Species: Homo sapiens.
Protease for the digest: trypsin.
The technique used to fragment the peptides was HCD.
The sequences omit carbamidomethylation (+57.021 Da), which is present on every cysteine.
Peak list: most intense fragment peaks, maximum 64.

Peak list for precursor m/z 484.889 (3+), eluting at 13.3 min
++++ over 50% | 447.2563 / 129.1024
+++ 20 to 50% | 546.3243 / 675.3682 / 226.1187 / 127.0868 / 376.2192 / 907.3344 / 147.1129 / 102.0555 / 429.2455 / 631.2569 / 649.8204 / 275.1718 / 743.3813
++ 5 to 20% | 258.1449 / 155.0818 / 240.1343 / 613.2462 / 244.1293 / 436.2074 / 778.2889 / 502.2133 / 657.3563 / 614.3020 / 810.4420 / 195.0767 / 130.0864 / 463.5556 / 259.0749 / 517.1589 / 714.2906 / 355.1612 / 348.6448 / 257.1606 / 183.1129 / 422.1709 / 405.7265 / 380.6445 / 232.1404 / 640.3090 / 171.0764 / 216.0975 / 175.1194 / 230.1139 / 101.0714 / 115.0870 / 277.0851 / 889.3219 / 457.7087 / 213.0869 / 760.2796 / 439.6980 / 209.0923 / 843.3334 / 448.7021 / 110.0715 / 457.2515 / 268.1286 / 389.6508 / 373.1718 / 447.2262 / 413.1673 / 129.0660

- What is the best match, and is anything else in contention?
  DKEEEM[Oxidation]EVATQK
How sure: near certain

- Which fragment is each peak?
  447.2563	y4
129.1024	y1-18
546.3243	y5
675.3682	y6
226.1187	b2-18
376.2192	y3
907.3344	b7
147.1129	y1
102.0555	Imm-E
429.2455	y4-18
631.2569	b5
275.1718	y2
258.1449	y2-17
613.2462	b5-18
244.1293	b2
778.2889	b6
502.2133	b4
657.3563	y6-18
130.0864	y1-17
463.5556	parent-64^3
259.0749	internal EM[Oxidation]-18
714.2906	b6-64
355.1612	b3-18
257.1606	y2-18
380.6445	b6-18^2
230.1139	internal TQ
101.0714	Imm-Q
277.0851	internal EM[Oxidation]
889.3219	b7-18
760.2796	b6-18
843.3334	b7-64
389.6508	b6^2
373.1718	b3

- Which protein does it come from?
  Serine/threonine-protein kinase MRCK beta (CDC42BPB, Q9Y5S2), residues 600 to 611.

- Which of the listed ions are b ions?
  b2, b3, b4, b5, b6 and b7.